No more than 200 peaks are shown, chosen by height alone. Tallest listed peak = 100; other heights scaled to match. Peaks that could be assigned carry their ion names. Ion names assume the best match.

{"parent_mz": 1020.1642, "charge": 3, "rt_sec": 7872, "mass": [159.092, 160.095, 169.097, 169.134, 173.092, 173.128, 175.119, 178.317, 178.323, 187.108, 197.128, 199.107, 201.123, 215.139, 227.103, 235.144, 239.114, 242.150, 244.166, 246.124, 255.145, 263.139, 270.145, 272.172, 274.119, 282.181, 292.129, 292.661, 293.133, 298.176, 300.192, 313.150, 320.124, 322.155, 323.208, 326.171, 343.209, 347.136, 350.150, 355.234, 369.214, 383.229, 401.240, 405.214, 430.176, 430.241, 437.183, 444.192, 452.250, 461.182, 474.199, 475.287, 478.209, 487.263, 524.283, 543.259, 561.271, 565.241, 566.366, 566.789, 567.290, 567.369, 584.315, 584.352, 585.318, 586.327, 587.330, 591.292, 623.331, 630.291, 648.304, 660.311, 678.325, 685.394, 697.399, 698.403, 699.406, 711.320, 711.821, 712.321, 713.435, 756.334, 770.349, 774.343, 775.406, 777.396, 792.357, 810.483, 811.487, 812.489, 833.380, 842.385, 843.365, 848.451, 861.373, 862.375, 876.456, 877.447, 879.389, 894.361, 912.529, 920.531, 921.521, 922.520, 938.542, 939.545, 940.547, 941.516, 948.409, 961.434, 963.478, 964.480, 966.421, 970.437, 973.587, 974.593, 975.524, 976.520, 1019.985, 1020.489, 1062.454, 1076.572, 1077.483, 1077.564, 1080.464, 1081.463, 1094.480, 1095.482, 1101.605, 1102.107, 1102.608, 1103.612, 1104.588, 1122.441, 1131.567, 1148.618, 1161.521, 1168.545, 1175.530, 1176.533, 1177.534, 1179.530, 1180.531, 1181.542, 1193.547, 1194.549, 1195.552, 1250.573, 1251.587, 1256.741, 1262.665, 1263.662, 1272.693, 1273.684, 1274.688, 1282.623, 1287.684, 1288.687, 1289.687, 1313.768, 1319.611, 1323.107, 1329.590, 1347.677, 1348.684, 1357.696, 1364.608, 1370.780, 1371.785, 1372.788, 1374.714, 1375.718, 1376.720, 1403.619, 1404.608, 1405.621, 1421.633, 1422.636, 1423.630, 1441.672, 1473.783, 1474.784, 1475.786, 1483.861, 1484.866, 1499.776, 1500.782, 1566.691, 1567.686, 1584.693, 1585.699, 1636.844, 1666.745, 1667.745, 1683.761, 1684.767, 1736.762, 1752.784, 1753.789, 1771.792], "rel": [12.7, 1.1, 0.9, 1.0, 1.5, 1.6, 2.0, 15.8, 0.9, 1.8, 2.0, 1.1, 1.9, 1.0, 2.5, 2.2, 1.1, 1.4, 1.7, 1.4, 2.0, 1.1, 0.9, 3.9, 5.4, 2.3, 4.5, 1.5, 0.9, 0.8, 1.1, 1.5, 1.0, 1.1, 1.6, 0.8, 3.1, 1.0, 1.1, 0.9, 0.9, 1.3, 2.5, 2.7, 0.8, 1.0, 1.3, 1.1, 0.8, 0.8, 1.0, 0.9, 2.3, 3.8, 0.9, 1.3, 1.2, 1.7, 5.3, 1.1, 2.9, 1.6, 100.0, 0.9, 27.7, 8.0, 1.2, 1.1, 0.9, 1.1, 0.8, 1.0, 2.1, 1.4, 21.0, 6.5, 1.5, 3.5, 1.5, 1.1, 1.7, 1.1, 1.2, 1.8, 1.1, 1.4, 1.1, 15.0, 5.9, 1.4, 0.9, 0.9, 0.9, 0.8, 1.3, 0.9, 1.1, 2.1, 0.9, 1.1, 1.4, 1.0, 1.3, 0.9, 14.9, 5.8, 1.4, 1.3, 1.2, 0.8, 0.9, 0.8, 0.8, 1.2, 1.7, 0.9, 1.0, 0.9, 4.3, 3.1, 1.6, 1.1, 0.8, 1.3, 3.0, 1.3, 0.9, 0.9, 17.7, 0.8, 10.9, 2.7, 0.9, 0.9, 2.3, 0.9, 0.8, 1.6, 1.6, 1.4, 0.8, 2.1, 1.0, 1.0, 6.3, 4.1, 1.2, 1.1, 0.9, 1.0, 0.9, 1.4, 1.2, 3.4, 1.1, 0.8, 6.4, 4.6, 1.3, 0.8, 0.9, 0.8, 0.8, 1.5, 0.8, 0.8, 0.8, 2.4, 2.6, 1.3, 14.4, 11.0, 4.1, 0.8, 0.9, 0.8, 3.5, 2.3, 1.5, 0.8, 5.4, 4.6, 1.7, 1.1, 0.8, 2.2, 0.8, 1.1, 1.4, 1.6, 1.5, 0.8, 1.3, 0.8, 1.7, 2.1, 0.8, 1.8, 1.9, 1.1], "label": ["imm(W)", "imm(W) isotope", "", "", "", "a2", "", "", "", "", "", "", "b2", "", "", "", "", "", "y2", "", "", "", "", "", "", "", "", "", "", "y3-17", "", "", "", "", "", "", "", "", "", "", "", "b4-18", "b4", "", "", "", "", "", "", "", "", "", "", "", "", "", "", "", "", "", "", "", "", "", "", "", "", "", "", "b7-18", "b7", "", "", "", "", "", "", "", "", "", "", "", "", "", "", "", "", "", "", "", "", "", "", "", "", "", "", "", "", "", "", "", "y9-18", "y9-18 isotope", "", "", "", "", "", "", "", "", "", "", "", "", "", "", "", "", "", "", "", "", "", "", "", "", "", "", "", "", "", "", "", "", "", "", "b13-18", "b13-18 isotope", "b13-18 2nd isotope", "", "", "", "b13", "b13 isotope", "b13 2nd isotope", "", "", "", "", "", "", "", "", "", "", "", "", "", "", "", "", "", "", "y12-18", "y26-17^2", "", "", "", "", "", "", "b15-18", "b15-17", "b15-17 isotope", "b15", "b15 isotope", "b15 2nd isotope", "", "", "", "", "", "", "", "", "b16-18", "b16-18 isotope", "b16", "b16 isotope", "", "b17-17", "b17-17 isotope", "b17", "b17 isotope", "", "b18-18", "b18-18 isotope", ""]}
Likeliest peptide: VTISCSGSSSNIGNNYVSWYQQLPGTAPK
Match probability: 75%
Also possible: none

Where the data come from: Species: Homo sapiens. Conditions of this sample: method: Orbitrap Fusion Lumos, trypsin digest, EThcD. Proteolysis: trypsin. Precursors were fragmented using HCD.